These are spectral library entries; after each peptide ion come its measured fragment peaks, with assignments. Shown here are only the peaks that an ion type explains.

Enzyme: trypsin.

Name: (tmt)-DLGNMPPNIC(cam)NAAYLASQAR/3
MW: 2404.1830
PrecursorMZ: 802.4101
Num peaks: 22
133.043 11 imm. C(cam)
136.076 19 imm. Y
175.119 36 y1
230.170 77 cleaved tag
309.155 31 int(PPN)
345.197 15 b1
346.117 14 int(C(cam)NA)
430.286 15 a2
461.246 15 y4
515.303 17 b3
532.283 33 y5
601.348 15 a4
629.346 100 b4
645.367 23 y6
732.389 42 a5
760.383 96 b5
808.430 35 y7
879.463 38 y8
950.505 12 y9
1064.546 15 y10
1068.530 13 b8
1224.571 17 y11
Estimated confidence: 0.90

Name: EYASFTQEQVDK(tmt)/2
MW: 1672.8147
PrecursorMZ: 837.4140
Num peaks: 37
120.081 25 imm. F
136.076 16 imm. Y
141.066 8 int(AS-H2O)
159.076 7 int(AS)
207.113 14 int(YA-CO)
212.103 4 int(TQ-H2O)
221.128 3 int(FT-CO)
230.113 14 int(TQ)
230.170 49 cleaved tag
231.113 5 int(FT-H2O)
235.107 11 int(YA)
240.097 6 int(QE-H2O)
249.123 8 int(FT)
258.108 7 int(QE)
265.118 38 a2
275.102 15 b2-H2O
293.113 19 b2
336.154 5 a3
346.139 16 b3-H2O
359.155 4 int(TQE)
364.149 6 b3
376.275 100 y1
407.190 3 int(ASFT)
433.171 10 b4-H2O
479.262 3 y6-H2O++
491.302 57 y2
590.370 40 y3
700.418 6 y4-H2O
701.402 13 y4-NH3
718.428 29 y4
829.461 10 y5-H2O
847.471 29 y5
957.518 3 y6-H2O
958.504 11 y6-NH3
975.528 9 y6
1076.575 16 y7
1223.645 4 y8
Estimated confidence: 0.99